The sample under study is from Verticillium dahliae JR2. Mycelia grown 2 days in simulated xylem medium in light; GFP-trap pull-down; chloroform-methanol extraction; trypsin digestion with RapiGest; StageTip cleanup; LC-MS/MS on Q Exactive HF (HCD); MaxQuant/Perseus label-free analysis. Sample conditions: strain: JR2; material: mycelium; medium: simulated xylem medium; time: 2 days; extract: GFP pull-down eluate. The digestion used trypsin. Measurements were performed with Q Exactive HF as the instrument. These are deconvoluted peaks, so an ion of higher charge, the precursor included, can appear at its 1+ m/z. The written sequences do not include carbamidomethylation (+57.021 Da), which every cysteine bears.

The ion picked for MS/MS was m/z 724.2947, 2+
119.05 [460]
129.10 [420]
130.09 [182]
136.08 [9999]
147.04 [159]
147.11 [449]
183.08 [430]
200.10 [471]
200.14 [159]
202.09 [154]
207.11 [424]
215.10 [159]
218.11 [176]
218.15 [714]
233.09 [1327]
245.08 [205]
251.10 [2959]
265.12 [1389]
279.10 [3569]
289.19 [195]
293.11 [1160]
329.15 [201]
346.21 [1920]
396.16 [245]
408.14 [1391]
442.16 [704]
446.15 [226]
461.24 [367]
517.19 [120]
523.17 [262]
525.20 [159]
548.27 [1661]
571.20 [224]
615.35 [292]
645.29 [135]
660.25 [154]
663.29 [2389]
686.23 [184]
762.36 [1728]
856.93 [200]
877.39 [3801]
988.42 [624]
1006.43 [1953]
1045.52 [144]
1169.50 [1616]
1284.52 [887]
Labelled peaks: 147.11 is y1 +K; 218.15 is y2 +A; 289.19 is y3 +A; 346.21 is y4 +G; 461.24 is y5 +D; 548.27 is y6 +S; 663.29 is y7 +D; 762.36 is y8 +V; 877.39 is y9 +D; 1006.43 is y10 +E; 1169.50 is y11 +Y; 1284.52 is y12 +D; 279.10 is b2 +YD; 442.16 is b3 +Y; 571.20 is b4 +E; 686.23 is b5 +D; 129.10 is y1-H2O; 130.09 is y1-NH3; 200.14 is y2-H2O; 645.29 is y7-H2O; 988.42 is y10-H2O; 251.10 is a2; 200.10 is internal GAA; 215.10 is internal DV; 245.08 is internal ED; 265.12 is internal YE-CO; 293.11 is internal YE; 408.14 is internal DYE; 523.17 is internal DYED; 136.08 is Y immonium
Potential peptides:
* YDYEDVDSDGAAK: almost certain, 99%
PTMs: none | Elemental formula: C61H86N14O27 | Monoisotopic mass: 1446.5787 Da | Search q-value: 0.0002 | Organism: Verticillium dahliae | Precursor neutral mass: 1446.575 Da | Residues whose order the peaks leave open: none